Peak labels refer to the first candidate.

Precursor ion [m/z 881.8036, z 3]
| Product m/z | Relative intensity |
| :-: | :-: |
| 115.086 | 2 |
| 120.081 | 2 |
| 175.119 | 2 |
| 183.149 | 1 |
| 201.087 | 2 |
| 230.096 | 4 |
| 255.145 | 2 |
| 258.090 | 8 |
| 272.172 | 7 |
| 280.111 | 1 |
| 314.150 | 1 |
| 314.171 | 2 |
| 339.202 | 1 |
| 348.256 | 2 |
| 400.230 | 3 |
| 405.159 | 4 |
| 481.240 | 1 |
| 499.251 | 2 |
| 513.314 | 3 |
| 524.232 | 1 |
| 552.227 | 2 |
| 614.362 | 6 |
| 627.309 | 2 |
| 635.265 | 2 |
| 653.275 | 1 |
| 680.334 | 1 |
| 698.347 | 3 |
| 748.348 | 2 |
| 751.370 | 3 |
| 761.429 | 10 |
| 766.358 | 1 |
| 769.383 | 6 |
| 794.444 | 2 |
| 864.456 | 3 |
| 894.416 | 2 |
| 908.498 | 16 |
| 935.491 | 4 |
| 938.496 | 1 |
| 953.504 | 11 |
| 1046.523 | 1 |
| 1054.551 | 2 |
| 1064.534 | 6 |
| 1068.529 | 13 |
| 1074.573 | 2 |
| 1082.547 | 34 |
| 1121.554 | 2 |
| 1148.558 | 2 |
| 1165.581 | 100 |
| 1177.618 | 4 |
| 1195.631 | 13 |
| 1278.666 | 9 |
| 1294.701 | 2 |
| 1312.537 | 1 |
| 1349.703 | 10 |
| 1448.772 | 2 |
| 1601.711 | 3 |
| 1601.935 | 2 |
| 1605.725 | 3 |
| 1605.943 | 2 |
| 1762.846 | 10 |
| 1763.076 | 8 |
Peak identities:
- y1, 175.12
- y2, 272.17
- y3, 400.23
- y4, 513.31
- y5, 614.36
- y6, 761.43
- y7, 908.50
- y8, 1068.53
- y9, 1165.58
- y10, 1278.67
- y11, 1349.70
- y12, 1448.77
- b6, 499.25
- b7, 627.31
- b8, 698.35
- b9, 769.38
- b11, 953.50
- b12, 1082.55
- b13, 1195.63
- b14, 1294.70
- y2-NH3, 255.15
- y9-NH3, 1148.56
- b6-H2O, 481.24
- b8-H2O, 680.33
- b9-H2O, 751.37
- b10-H2O, 864.46
- b11-H2O, 935.49
- b12-H2O, 1064.53
- b13-H2O, 1177.62
- a12, 1054.55
- AE internal, 201.09
- PC(+57.02)-CO internal, 230.10
- PC(+57.02) internal, 258.09
- LAE internal, 314.17
- PIQ internal, 339.20
- PC(+57.02)F internal, 405.16
- PC(+57.02)FF internal, 552.23
- PC(+57.02)FFT internal, 653.28
- PC(+57.02)FFTL internal, 766.36
- F immonium, 120.08
Ranking: {"SGSGPIQAALAELVALPC(+57.02)FFTLQPR": "99%"}
Formula: C120H191N31O34S
Precursor error: -0.0 ppm
Backbone bonds with an ion: 18 of 24
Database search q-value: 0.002
Protein match: Neurocan core protein (Ncan, P55067)
Protein positions: 41-65
Species: Rattus norvegicus

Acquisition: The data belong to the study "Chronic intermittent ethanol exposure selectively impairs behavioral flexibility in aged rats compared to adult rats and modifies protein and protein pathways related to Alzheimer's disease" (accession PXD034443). This one is from Rattus norvegicus. The sample: material: hippocampus; time: aged (70 weeks old at start); tmt mix: ethanol gavage and water gavage rats; fraction: 21. Digestion was done with trypsin. Source instrument: Q Exactive HF.